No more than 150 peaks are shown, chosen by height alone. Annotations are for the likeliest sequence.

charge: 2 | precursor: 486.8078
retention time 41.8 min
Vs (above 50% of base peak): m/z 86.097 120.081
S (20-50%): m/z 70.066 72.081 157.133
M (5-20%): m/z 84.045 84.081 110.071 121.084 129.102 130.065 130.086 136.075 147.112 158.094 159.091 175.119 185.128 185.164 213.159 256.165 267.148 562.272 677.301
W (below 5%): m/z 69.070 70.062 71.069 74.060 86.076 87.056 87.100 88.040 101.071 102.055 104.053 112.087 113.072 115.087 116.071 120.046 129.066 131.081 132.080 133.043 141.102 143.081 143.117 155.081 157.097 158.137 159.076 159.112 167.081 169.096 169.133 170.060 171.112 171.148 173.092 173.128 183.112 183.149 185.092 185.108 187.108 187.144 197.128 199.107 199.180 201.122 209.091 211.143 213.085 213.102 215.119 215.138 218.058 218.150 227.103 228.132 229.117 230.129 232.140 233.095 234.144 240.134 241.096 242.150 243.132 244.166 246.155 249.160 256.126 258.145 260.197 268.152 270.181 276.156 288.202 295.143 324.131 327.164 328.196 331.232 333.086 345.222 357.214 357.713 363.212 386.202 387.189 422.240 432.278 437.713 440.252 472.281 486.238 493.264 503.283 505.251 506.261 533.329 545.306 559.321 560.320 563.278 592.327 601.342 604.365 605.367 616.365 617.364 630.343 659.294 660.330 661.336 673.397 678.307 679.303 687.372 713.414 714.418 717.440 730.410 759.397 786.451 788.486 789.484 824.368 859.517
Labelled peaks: 147.112 [y1], 260.197 [y2], 331.232 [y3], 432.278 [y4], 533.329 [y5], 604.365 [y6], 788.486 [y8], 859.517 [y9], 185.128 [b2], 256.165 [b3], 713.414 [b8], 129.102 [y1-H2O], 130.086 [y1-NH3], 157.133 [a2], 357.214 [internal-ALAT], 74.060 [immonium T], 84.081 [immonium K-NH3], 86.097 [immonium L/I], 87.100 [immonium L/I iso1], 158.137 [a2 iso1], 605.367 [y6 iso1], 714.418 [b8 iso1], 789.484 [y8 iso1]
First choice: IAALATTALK (very high, 99%)
Modifications: none
Formula: C44H81N11O13
Error: -0.5 ppm
Share of listed intensity explained: 33%
Protein's organism: Phaeocystis antarctica

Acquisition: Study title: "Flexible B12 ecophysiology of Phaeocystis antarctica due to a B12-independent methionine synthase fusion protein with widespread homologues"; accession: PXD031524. The material is from Phaeocystis antarctica. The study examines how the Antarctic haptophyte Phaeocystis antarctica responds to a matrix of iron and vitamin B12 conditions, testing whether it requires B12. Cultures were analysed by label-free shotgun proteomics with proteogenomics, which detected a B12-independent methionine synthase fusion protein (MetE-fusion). Protein cleavage by trypsin. Source instrument: Q Exactive.